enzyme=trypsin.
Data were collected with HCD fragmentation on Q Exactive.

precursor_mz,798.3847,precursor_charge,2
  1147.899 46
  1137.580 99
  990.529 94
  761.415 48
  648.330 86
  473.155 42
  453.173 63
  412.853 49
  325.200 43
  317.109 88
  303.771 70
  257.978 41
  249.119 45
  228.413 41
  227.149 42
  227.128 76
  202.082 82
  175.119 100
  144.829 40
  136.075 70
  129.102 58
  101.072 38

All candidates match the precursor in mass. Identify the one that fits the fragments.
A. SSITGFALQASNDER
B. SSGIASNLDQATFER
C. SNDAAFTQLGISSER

Final answer: C, SNDAAFTQLGISSER. Series b and y, matched ions: 1 for A, 1 for B and 7 for C.

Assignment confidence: confident, 99%
Interpreted peaks: y1 at 175.119, y10 at 1137.580, y9 at 990.529, b3 at 317.109, y6 at 648.330, b2 at 202.082, y7 at 761.415, immonium Q at 101.072